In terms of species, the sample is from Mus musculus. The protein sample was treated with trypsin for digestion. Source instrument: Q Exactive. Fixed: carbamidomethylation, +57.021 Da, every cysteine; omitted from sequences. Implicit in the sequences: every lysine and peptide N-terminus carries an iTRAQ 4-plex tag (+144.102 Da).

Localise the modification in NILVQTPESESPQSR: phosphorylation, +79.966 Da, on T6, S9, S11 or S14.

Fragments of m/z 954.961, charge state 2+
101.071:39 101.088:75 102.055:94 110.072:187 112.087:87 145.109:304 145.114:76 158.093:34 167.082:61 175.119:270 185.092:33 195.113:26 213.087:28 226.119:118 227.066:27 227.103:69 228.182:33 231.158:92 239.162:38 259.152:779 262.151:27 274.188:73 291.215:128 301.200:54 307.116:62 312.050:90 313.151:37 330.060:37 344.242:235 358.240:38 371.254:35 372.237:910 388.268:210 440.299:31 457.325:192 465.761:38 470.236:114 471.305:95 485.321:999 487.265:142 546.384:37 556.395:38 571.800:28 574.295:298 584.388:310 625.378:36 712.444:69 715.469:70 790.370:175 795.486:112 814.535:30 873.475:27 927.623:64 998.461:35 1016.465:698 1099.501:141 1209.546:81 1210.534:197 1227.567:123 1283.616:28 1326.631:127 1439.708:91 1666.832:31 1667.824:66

Position of the modification: T6. Written out: NILVQT(+79.97)PESESPQSR. Modification at T6 explains y7 at 790.370 and y9 at 1016.465; modification at S9 does not. Checked against y5 at 574.295, y7 at 790.370 and y9 at 1016.465: T6 fits, no fit for S11. On the basis of y5 at 574.295, y7 at 790.370 and y9 at 1016.465, the site that fits is T6, not S14.

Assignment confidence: 0.99
Labelled peaks: 101.071 [immonium Q], 102.055 [immonium E], 112.087 [immonium R-17], 145.109 [tag ion], 158.093 [y1-17], 167.082 [internal SP-18], 175.119 [y1], 185.092 [internal SP], 226.119 [internal PQ], 227.103 [internal PE], 231.158 [a1], 259.152 [b1], 262.151 [y2], 313.151 [internal SPQ], 344.242 [a2], 372.237 [b2], 457.325 [a3], 470.236 [y4-17], 485.321 [b3], 487.265 [y4], 556.395 [a4], 574.295 [y5], 584.388 [b4], 712.444 [b5], 790.370 [y7], 795.486 [b6-98], 998.461 [y9-18], 1016.465 [y9], 1099.501 [y10-98], 1227.567 [y11-98], 1326.631 [y12-98], 1439.708 [y13-98]